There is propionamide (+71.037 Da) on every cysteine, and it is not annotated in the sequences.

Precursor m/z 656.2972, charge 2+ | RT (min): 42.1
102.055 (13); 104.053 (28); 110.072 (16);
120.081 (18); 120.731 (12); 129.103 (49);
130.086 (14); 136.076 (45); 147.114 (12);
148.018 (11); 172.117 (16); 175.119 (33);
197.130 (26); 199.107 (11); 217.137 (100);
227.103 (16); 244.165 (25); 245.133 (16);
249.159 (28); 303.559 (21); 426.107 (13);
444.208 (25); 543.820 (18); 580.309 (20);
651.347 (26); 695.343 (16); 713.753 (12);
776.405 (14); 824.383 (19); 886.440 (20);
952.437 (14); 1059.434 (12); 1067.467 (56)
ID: MIDQEDLYER (almost certain, 99%)
PTMs: none; Mass error: -1.1 ppm; Bond coverage: 6 of 9; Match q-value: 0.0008; Protein: Prenylcysteine oxidase 1 (PCYOX1, F1N2K1); Species: Bos taurus
Ion assignments: [(102.06, "immonium E"), (104.05, "immonium M"), (136.08, "immonium Y"), (175.12, "y1"), (217.14, "a2"), (245.13, "b2"), (580.31, "y4"), (695.34, "y5"), (824.38, "y6"), (952.44, "y7"), (1067.47, "y8")]

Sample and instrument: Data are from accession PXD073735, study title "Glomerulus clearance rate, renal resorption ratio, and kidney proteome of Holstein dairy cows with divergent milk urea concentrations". The sample was sourced from Bos taurus. Enzyme: trypsin. Instrument | Q Exactive HF.